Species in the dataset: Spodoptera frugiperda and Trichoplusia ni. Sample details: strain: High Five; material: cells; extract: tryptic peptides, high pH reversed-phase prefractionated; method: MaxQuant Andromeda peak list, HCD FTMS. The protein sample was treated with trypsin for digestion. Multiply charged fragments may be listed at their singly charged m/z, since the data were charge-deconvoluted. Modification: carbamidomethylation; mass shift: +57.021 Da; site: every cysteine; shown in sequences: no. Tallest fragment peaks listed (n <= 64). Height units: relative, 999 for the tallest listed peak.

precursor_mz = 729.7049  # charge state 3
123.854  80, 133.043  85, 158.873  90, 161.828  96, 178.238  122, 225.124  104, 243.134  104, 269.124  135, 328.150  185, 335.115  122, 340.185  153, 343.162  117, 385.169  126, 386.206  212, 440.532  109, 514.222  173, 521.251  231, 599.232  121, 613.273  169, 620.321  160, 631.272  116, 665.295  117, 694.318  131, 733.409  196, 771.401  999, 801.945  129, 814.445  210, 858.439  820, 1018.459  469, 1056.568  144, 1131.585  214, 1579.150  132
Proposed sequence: FPLELDVLELCSPELQER
Est. probability: 90%
Error: -0.0 ppm; Matched intensity: 49%; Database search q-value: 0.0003; Source protein: ubiquitinyl hydrolase 1 (LOC113503276, A0A7E5WJG2); Measured neutral mass: 2186.093 Da; Order not fixed by the main ion series: F1-V7, L8-E9, P13-R18
Peak identities:
* 133.043 = Imm-C(cam)
* 225.124 = internal-LE-H2O
* 243.134 = internal-LE
* 386.206 = y6++
* 771.401 = y6+
* 814.445 = b7+
* 858.439 = y7+
* 1018.459 = y8+
* 1056.568 = b9+